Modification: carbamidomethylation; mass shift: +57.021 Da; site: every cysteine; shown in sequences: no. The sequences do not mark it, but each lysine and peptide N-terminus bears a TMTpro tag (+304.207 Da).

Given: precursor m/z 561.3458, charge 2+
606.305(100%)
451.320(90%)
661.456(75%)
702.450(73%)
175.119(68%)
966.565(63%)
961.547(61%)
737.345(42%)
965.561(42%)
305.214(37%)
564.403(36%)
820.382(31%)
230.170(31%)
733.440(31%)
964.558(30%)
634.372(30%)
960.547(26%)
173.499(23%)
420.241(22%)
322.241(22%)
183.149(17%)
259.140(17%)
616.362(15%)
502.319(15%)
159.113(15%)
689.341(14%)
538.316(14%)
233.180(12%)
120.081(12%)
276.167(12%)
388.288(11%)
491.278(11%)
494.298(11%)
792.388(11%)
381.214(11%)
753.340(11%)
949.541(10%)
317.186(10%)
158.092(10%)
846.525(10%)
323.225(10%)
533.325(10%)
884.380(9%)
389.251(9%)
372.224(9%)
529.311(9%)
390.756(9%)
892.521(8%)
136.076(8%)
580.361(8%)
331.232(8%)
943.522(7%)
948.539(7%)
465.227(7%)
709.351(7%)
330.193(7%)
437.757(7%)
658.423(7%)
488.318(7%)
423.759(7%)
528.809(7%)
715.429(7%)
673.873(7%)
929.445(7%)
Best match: DLTVITR
Estimated confidence: very high, 98%
Modified residues: only the fixed ones | Calculated mass: 1120.6777 Da | Intensity explained: 27% | From protein: Netrin receptor DCC (Dcc, Q63155) | Protein's organism: Rattus norvegicus | Measured neutral mass: 1120.677 Da | Stretches of unproven order: none
Annotated peaks: {"158.092": "y1-NH3", "175.119": "y1", "259.140": "y2-NH3", "276.167": "y2", "305.214": "whole tag", "372.224": "y3-NH3", "389.251": "y3", "420.241": "b1", "488.318": "y4", "533.325": "b2", "616.362": "b3-H2O", "634.372": "b3", "702.450": "y6", "715.429": "b4-H2O", "733.440": "b4", "846.525": "b5"}
Probable co-eluting peptide: GEDM[Oxidation]MHPLK, 3+, precursor 561.30. Ions: y1 451.320, b2 491.278, y2 564.403, b3 606.305, y3 661.456, b4 753.340, b5 884.380

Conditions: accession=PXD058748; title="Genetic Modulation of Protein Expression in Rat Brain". Species of origin: Rattus norvegicus. Brain proteomes of two parental rat strains and 29 HXB/BXH recombinant inbred strains were profiled by TMT-based proteomics to map genetic regulation of protein expression. Runs are fractions of pooled TMT-labelled samples, so individual strains are mixed within each run. Sample details: material: whole brain. Proteins were cut into peptides with trypsin. Precursors were fragmented using HCD; instrument: Orbitrap Fusion.